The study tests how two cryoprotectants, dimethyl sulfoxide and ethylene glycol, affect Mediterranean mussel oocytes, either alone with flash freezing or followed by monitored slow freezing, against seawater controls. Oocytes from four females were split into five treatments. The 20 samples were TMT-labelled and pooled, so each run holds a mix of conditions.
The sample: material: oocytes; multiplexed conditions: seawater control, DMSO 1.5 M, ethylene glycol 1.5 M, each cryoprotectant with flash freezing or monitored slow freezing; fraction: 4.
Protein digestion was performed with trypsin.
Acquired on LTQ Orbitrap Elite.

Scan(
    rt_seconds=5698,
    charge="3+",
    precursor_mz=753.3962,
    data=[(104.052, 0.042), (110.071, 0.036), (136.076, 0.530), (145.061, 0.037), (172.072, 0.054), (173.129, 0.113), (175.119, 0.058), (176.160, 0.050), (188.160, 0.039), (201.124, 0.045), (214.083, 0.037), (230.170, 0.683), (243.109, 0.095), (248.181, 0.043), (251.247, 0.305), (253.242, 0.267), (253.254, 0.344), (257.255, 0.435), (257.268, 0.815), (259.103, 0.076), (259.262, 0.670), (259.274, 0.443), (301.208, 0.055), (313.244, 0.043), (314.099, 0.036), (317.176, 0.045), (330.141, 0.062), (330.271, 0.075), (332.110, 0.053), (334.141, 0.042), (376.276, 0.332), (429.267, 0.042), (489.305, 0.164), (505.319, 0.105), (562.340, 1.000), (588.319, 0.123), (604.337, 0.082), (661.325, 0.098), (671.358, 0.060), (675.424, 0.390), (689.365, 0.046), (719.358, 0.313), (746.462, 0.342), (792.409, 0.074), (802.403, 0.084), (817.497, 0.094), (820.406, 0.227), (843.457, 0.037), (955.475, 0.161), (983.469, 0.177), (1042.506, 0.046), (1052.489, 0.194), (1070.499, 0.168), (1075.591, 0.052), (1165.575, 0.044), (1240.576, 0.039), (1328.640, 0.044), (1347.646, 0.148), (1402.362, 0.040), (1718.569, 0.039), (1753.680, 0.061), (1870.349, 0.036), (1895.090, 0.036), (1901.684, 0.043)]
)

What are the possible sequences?
MK(tmt)DDTYSLSGNAAIGEK(tmt)
Reliability: near certain, 99%
Also possible: none close

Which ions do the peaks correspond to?
104.052 immonium M; 136.076 immonium Y; 145.061 int(SG); 172.072 int(GN); 173.129 int(SL-CO); 201.124 int(SL); 230.170 intact tag; 243.109 int(GNA); 259.103 int(SGN); 314.099 int(DDT-H2O); 330.141 int(SGNA); 332.110 int(DDT); 376.276 y1; 489.305 b2; 505.319 y2; 562.340 y3; 588.319 int(K(tmt)DD); 604.337 b3; 675.424 y4; 689.365 int(K(tmt)DDT); 719.358 b4; 746.462 y5; 792.409 a5; 802.403 b5-H2O; 817.497 y6; 820.406 b5; 955.475 a6; 983.469 b6; 1042.506 a7; 1052.489 b7-H2O; 1070.499 b7; 1075.591 y9; 1165.575 b8-H2O

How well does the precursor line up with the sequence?
The calculated value is m/z 753.3961, and the resulting error is +0.1 ppm.